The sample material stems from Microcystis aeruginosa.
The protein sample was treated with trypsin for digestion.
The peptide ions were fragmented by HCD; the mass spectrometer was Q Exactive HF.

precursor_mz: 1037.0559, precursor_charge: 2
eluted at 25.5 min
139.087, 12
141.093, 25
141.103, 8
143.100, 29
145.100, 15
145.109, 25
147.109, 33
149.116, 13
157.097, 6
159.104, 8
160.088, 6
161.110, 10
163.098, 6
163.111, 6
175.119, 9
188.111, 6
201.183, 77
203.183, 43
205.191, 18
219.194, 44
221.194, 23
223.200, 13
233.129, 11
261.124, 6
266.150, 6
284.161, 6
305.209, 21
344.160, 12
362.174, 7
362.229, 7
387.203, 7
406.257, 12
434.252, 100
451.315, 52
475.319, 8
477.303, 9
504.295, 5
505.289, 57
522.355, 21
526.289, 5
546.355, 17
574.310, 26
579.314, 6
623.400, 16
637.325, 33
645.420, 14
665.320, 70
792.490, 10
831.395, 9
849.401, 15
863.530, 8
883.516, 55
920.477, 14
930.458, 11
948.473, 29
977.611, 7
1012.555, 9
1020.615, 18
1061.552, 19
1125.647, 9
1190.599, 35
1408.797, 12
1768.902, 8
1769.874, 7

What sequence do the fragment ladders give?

The 2+ precursor at m/z 1037.0559 corresponds to a neutral mass of 2072.097 Da.

y series, C-terminal residue first, counted from water plus a proton (19.018):
y1 451.315: +432.297 = K(+304.21)
y2 522.355: +71.040 = A
y3 623.400: +101.045 = T
y5 883.516: +260.116 = maybe L/I + M(+15.99), or P + Y; order not shown
y6 1012.555: +129.039 = E
y7 1125.647: +113.092 = L/I
y 1408.797: +283.150 = maybe P + W; order not shown
Step from the last y ion to MH+: 664.31 = residues left unassigned

The b ions, taken from the N-terminus, build up from a proton (1.007):
b1 434.252: +433.245 = E with the terminal +304.21
b2 505.289: +71.037 = A
b3 665.320: +160.031 = C(+57.02)
b5 849.401: +184.081 = maybe P + S; order not shown
b6 948.473: +99.072 = V
b7 1061.552: +113.079 = L/I
b8 1190.599: +129.047 = E

That gives [iTRAQ8plex]-EAC[Carbamidomethyl][184.081 Da]VLE[260.116 Da]TAK[iTRAQ8plex]; these steps do not settle the rest. Each L may be isoleucine.

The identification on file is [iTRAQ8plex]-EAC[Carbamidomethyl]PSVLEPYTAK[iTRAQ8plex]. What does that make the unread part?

184.081 = PS (calculated 184.085)
260.116 = PY (calculated 260.116)
Total: 2072.107 Da calculated, 2072.097 Da from the precursor.

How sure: very strong
Annotation:
  451.315 y1
  522.355 y2
  623.400 y3
  883.516 y5
  1012.555 y6
  1125.647 y7
  1408.797 y10
  434.252 b1
  505.289 b2
  665.320 b3
  849.401 b5
  948.473 b6
  1061.552 b7
  1190.599 b8
  831.395 b5-H2O
  930.458 b6-H2O
  406.257 a1
  637.325 a3
  920.477 a6
  233.129 int. PY-CO
  261.124 int. PY
  266.150 int. PSV-H2O
  284.161 int. PSV
  305.209 tag ion